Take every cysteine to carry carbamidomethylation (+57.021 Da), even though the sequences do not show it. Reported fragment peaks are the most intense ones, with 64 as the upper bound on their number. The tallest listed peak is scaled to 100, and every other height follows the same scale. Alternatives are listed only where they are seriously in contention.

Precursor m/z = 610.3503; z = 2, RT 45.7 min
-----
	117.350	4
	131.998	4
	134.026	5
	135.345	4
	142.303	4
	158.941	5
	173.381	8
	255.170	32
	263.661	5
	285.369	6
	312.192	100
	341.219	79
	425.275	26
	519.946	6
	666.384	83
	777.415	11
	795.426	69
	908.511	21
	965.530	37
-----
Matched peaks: y3 at 341.219, y6 at 666.384, y7 at 795.426, y8 at 908.511, y9 at 965.530, b2 at 255.170, b3 at 312.192, b4 at 425.275, y7-H2O at 777.415
Suggested sequence: (fo)-LLGLEPIDPPK 0.90
Bond coverage: 5 of 10 | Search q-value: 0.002 | Neutral mass: 1218.686 Da

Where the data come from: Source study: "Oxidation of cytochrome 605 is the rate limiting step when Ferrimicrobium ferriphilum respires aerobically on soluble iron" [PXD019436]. Organism of origin: Ferrimicrobium acidiphilum DSM 19497. Sample conditions: strain: DSM 19497; material: cells. The protein sample was treated with trypsin for digestion. The fragmentation method was HCD, and the measurements were made on Orbitrap Fusion.